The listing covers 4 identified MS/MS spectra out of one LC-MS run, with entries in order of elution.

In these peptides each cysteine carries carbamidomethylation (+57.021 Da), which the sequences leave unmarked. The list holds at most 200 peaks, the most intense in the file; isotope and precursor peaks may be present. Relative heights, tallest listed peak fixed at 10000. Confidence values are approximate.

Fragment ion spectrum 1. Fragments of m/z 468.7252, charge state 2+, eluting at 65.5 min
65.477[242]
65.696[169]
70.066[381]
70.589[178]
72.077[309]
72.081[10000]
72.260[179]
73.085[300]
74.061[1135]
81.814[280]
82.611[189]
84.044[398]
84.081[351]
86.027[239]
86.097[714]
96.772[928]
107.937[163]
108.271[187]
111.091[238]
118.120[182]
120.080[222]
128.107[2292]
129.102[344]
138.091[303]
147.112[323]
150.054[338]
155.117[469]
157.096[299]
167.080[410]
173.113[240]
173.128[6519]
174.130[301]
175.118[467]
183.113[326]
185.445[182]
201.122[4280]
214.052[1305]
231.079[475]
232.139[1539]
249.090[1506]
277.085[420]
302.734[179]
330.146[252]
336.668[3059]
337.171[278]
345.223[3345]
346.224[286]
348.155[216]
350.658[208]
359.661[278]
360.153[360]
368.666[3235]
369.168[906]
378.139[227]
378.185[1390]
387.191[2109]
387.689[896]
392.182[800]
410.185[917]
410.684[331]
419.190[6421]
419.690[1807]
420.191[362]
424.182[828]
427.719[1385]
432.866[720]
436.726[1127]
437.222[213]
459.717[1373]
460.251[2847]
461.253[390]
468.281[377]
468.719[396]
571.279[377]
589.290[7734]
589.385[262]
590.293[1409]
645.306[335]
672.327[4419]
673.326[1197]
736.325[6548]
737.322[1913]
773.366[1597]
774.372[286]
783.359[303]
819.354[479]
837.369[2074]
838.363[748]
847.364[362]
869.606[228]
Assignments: [(175.118, "y1"), (232.139, "y2"), (345.223, "y3"), (460.251, "y4"), (589.290, "y5"), (736.325, "y6"), (368.666, "y6²⁺"), (837.369, "y7"), (419.190, "y7²⁺"), (201.122, "b2"), (348.155, "b3"), (571.279, "y5-H2O"), (672.327, "y6-CH4SO"), (336.668, "y6-CH4SO²⁺"), (359.661, "y6-H2O²⁺"), (360.153, "y6-NH3²⁺"), (387.191, "y7-CH4SO²⁺"), (410.185, "y7-H2O²⁺"), (183.113, "b2-H2O"), (330.146, "b3-H2O"), (173.128, "a2"), (436.726, "precursor-CH4SO²⁺"), (459.717, "precursor-H2O²⁺"), (231.079, "internal-TM(+15.99)-H2O"), (249.090, "internal-TM(+15.99)"), (277.085, "internal-M(+15.99)E"), (72.081, "Imm-V"), (74.061, "Imm-T"), (84.044, "Imm-E-H2O"), (86.097, "Imm-L/I"), (73.085, "Imm-V M+1"), (174.130, "a2 M+1"), (337.171, "y6-CH4SO²⁺ M+1"), (346.224, "y3 M+1"), (369.168, "y6²⁺ M+1"), (410.684, "y7-H2O²⁺ M+1"), (419.690, "y7²⁺ M+1"), (420.191, "y7²⁺ M+2"), (461.253, "y4 M+1"), (590.293, "y5 M+1"), (673.326, "y6-CH4SO M+1"), (737.322, "y6 M+1")]
Interpretation: VTM(+15.99)EDLGR, high
Formula: C37H65N11O15S | Theoretical neutral mass: 935.4382 Da | Mass error: -2.5 ppm

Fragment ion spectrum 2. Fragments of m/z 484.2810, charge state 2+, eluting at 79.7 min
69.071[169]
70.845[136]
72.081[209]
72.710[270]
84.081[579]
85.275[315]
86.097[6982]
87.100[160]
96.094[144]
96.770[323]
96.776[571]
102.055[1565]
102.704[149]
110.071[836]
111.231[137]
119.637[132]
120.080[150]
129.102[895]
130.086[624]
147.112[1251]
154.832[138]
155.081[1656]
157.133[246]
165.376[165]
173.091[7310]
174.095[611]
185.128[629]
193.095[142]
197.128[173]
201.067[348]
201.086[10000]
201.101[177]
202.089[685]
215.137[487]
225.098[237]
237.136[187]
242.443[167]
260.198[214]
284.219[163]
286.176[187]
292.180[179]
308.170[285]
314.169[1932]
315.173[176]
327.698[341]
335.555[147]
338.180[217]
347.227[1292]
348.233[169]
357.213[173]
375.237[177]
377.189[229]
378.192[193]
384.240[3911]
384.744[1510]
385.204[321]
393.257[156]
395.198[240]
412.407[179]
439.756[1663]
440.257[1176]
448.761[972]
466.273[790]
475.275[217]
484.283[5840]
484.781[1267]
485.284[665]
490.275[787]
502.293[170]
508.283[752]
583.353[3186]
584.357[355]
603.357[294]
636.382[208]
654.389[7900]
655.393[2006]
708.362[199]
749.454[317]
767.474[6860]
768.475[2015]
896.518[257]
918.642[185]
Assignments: [(147.112, "y1"), (260.198, "y2"), (347.227, "y3"), (583.353, "y5"), (292.180, "y5²⁺"), (654.389, "y6"), (327.698, "y6²⁺"), (767.474, "y7"), (384.240, "y7²⁺"), (896.518, "y8"), (448.761, "y8²⁺"), (201.086, "b2"), (314.169, "b3"), (385.204, "b4"), (708.362, "b7"), (129.102, "y1-H2O"), (130.086, "y1-NH3"), (466.273, "y4-H2O"), (636.382, "y6-H2O"), (375.237, "y7-H2O²⁺"), (439.756, "y8-H2O²⁺"), (173.091, "a2"), (286.176, "a3"), (357.213, "a4"), (475.275, "precursor-H2O²⁺"), (484.283, "precursor²⁺"), (157.133, "internal-IA-CO"), (185.128, "internal-IA"), (225.098, "internal-HS"), (237.136, "internal-VH"), (308.170, "internal-AVH"), (338.180, "internal-HSL"), (72.081, "Imm-V"), (84.081, "Imm-K-NH3"), (86.097, "Imm-L/I"), (102.055, "Imm-E"), (110.071, "Imm-H"), (87.100, "Imm-L/I M+1"), (174.095, "a2 M+1"), (202.089, "b2 M+1"), (315.173, "b3 M+1"), (348.233, "y3 M+1"), (384.744, "y7²⁺ M+1"), (440.257, "y8-H2O²⁺ M+1"), (484.781, "precursor²⁺ M+1"), (485.284, "precursor²⁺ M+2"), (584.357, "y5 M+1"), (655.393, "y6 M+1"), (768.475, "y7 M+1")]
Interpretation: AEIAVHSLK, high
Formula: C43H74N12O13 | Theoretical neutral mass: 966.5498 Da | Mass error: -2.5 ppm

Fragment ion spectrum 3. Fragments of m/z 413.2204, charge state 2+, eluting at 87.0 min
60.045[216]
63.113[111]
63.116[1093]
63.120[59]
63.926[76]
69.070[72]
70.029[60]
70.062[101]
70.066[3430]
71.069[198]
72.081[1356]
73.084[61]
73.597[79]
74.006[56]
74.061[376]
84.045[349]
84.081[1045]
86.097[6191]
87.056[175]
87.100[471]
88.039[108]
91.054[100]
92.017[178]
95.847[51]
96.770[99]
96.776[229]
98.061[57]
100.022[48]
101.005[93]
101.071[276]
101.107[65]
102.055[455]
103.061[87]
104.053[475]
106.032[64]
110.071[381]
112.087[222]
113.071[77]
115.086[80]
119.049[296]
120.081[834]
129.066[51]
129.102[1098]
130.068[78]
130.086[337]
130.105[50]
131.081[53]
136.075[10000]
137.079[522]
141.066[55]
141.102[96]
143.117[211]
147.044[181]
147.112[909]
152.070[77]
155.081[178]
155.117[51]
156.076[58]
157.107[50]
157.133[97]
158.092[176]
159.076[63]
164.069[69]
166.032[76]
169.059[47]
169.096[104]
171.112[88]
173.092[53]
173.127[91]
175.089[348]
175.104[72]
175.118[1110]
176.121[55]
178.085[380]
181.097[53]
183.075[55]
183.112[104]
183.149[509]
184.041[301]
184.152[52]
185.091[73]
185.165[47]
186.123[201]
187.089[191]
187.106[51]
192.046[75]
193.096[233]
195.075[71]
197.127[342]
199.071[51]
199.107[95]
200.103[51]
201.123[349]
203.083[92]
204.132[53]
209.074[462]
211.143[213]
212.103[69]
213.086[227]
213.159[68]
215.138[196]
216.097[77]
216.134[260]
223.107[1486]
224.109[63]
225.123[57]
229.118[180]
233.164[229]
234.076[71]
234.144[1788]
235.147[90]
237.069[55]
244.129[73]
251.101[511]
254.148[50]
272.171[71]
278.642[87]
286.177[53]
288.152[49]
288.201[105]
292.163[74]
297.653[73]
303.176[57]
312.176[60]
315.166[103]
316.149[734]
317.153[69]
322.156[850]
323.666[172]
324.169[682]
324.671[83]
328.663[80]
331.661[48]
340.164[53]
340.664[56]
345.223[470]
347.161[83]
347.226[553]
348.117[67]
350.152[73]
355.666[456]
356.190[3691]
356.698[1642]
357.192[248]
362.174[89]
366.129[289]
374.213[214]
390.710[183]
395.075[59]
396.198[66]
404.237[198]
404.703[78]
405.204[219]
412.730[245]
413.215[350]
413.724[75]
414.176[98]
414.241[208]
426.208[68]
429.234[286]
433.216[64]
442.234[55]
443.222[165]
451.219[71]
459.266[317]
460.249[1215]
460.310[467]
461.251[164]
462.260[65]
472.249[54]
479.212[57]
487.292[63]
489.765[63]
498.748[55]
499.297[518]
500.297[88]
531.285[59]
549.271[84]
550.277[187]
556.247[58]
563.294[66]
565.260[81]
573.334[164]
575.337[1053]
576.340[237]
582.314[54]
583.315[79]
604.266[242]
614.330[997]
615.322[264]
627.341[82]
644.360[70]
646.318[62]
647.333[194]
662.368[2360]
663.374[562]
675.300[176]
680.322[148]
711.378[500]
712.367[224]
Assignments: [(147.112, "y1"), (234.144, "y2"), (347.226, "y3"), (460.310, "y4"), (575.337, "y5"), (662.368, "y6"), (251.101, "b2"), (366.129, "b3"), (479.212, "b4"), (129.102, "y1-H2O"), (130.086, "y1-NH3"), (216.134, "y2-H2O"), (644.360, "y6-H2O"), (348.117, "b3-H2O"), (223.107, "a2"), (451.219, "a4"), (404.703, "precursor-NH3²⁺"), (173.127, "internal-IS-CO"), (183.112, "internal-IS-H2O"), (201.123, "internal-IS"), (229.118, "internal-DL"), (316.149, "internal-SDL"), (429.234, "internal-SDLI"), (60.045, "Imm-S"), (84.081, "Imm-K-NH3"), (86.097, "Imm-L/I"), (88.039, "Imm-D"), (101.107, "Imm-K"), (136.075, "Imm-Y"), (87.100, "Imm-L/I M+1"), (130.105, "y1-H2O M+1"), (137.079, "Imm-Y M+1"), (224.109, "a2 M+1"), (235.147, "y2 M+1"), (317.153, "internal-SDL M+1"), (576.340, "y5 M+1"), (663.374, "y6 M+1")]
Interpretation: YSDLISK, high
Formula: C37H60N8O13 | Theoretical neutral mass: 824.4280 Da | Mass error: -2.1 ppm

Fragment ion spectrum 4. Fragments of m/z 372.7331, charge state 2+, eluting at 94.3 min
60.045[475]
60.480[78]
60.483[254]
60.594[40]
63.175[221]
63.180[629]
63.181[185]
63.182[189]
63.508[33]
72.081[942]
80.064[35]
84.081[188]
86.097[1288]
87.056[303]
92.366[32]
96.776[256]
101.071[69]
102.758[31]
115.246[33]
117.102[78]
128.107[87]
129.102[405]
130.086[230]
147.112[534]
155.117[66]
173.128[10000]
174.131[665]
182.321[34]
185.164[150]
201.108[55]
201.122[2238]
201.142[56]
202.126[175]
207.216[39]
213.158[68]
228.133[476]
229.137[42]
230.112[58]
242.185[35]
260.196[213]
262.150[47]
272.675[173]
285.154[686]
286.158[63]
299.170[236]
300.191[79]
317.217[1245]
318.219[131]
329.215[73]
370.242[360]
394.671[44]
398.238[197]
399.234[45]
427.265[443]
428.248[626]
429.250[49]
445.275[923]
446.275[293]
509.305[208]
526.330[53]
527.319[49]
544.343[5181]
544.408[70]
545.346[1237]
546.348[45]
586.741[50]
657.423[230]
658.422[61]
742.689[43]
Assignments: [(147.112, "y1"), (260.196, "y2"), (317.217, "y3"), (445.275, "y4"), (544.343, "y5"), (272.675, "y5²⁺"), (657.423, "y6"), (329.215, "y6²⁺"), (201.122, "b2"), (300.191, "b3"), (428.248, "b4"), (129.102, "y1-H2O"), (130.086, "y1-NH3"), (242.185, "y2-H2O"), (427.265, "y4-H2O"), (527.319, "y5-NH3"), (60.045, "a1"), (173.128, "a2"), (185.164, "internal-LV-CO"), (213.158, "internal-LV"), (228.133, "internal-VQ"), (285.154, "internal-VQG"), (299.170, "internal-QGL"), (398.238, "internal-LVQG"), (72.081, "Imm-V"), (84.081, "Imm-K-NH3"), (86.097, "Imm-L/I"), (101.071, "Imm-Q"), (174.131, "a2 M+1"), (202.126, "b2 M+1"), (229.137, "internal-VQ M+1"), (286.158, "internal-VQG M+1"), (318.219, "y3 M+1"), (429.250, "b4 M+1"), (446.275, "y4 M+1"), (545.346, "y5 M+1"), (546.348, "y5 M+2"), (658.422, "y6 M+1")]
Interpretation: SLVQGLK, high
Formula: C33H61N9O10 | Theoretical neutral mass: 743.4541 Da | Mass error: -3.3 ppm

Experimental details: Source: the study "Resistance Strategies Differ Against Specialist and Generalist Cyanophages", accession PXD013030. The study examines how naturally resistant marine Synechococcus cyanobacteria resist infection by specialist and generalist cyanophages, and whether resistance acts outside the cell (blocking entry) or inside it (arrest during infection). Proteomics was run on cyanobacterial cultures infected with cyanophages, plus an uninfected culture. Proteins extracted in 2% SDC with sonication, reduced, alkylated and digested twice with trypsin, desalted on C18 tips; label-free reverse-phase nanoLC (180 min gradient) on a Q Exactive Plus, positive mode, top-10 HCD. Experimental condition: organism: Synechococcus; treatment: cyanophage infection. The digestion used trypsin. Peptides were fragmented with HCD.